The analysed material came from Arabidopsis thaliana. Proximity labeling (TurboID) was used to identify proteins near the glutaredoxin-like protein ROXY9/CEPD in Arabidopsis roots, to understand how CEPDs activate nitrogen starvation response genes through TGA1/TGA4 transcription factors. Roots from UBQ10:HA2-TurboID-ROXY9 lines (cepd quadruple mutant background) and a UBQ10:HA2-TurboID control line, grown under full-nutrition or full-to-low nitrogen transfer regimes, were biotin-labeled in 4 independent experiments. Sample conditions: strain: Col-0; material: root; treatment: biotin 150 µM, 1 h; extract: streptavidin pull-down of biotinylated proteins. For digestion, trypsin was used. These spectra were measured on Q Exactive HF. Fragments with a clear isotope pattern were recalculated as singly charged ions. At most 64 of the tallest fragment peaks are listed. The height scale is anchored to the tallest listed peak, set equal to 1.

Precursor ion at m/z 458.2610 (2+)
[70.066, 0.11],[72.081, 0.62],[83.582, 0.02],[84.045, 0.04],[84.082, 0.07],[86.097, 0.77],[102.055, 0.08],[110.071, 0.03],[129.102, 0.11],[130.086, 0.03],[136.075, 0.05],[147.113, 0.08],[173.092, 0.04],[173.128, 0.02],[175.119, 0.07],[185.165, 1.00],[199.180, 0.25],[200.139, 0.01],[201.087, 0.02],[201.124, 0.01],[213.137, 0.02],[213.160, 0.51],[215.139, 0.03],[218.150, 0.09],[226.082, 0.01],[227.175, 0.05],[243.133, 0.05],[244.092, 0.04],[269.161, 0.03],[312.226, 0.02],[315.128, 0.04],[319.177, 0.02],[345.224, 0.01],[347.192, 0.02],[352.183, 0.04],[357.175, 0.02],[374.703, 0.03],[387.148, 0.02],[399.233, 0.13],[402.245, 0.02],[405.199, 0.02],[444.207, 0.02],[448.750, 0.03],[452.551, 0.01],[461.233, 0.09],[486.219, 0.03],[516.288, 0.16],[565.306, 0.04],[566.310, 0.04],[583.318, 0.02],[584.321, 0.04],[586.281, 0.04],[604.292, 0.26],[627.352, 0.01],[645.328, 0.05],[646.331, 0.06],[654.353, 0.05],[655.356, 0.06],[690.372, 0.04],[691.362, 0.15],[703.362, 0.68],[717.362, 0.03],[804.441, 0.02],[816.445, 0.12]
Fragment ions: y1 +K 147.113; y2 +A 218.150; y3 +E 347.192; y4 +N 461.233; y5 +E(me) 604.292; y6 +V 703.362; y6^2+ 352.183; y7 +L 816.445; b2 +VL 213.160; b3 +V 312.226; y1-H2O 129.102; y1-NH3 130.086; y2-H2O 200.139; y2-NH3 201.124; y4-NH3 444.207; y5-H2O 586.281; a2 185.165; internal EA-CO 173.092; internal EA 201.087; internal VE(me)-CO 215.139; internal NE-H2O 226.082; internal VE(me) 243.133; internal NE 244.092; internal NEA 315.128; internal VE(me)N 357.175; internal E(me)NE 387.148; internal VE(me)NE 486.219; immonium V 72.081; immonium E-H2O 84.045; immonium K-NH3 84.082; immonium L/I 86.097; immonium E 102.055
Suggested sequence: VLVE(me)NEAK, highly likely, 90%
Modified residues: methylation on E4
Molecular formula: C40H70N10O14
Theoretical neutral mass: 914.5073 Da
Precursor mass error: +0.2 ppm
Bonds covered: 7 of 7